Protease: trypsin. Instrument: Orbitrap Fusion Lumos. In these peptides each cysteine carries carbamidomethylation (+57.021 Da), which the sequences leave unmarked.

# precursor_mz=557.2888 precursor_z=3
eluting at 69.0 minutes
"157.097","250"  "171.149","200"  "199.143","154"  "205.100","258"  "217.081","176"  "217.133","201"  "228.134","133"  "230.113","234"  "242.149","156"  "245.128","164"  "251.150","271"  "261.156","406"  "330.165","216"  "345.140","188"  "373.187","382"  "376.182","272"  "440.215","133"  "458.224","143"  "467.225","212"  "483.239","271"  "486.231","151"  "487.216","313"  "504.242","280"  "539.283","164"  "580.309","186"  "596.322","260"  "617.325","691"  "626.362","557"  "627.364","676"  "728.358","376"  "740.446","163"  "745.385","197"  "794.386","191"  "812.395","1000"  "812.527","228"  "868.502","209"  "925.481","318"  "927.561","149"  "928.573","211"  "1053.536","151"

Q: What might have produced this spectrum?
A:
1. TMLHLTDIQLQDNK 99%

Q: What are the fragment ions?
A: b7 (812.395); y5 (617.325); y2 (261.156); y6-NH3 (728.358); b8 (925.481); y4-NH3 (487.216); y4 (504.242); y3 (376.182); int. LH (251.150); b4 (483.239); b5 (596.322); a2 (205.100); int. LTD (330.165); int. HLTD (467.225); y6 (745.385); b7-H2O (794.386); int. TD (217.081); int. IQ (242.149); b9 (1053.536); y4-H2O (486.231); int. TDIQ (458.224)